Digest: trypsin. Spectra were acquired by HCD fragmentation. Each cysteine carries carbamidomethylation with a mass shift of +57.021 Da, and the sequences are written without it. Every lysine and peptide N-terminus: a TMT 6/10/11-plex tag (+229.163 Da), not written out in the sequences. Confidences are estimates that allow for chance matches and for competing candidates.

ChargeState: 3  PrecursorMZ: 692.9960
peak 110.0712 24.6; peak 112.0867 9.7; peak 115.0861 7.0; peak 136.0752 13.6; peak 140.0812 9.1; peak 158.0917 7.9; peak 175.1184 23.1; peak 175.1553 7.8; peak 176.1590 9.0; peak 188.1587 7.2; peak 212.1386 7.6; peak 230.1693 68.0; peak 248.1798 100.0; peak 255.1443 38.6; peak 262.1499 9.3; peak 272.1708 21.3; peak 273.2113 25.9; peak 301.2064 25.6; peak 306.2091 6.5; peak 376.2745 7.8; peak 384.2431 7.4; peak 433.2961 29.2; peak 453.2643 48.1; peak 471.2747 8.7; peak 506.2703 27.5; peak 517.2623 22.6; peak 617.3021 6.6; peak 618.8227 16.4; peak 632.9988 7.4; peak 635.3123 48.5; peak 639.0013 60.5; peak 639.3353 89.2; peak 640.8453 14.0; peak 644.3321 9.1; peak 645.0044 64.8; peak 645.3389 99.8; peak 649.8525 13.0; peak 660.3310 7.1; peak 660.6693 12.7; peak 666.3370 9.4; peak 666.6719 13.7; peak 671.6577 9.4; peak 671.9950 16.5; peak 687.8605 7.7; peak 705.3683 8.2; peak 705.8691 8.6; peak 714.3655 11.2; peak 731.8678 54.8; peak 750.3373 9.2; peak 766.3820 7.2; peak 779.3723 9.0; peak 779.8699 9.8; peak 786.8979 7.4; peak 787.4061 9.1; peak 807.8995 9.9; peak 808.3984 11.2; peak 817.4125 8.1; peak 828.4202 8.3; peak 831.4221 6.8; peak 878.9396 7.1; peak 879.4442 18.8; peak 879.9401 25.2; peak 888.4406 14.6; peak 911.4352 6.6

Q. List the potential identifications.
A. AM[Oxidation]S[Phospho]PEKEDEYAPR (prob. 99%)

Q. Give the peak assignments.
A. 112.0867 (R-NH3 immonium), 136.0752 (Y immonium), 158.0917 (y1-NH3), 175.1184 (y1), 230.1693 (whole tag), 255.1443 (y2-NH3), 272.1708 (y2), 273.2113 (a1), 301.2064 (b1), 384.2431 (b2-CH4SO), 506.2703 (y4), 517.2623 (b3-H3PO4), 617.3021 (y5-H2O), 618.8227 (y8++), 635.3123 (y5), 660.3310 (prec-H3PO4+++), 660.6693 (prec-H3PO4+++ isotope), 671.6577 (prec-CH4SO+++), 671.9950 (prec-CH4SO+++ isotope), 731.8678 (y10++), 750.3373 (y6), 766.3820 (y11-H3PO4++)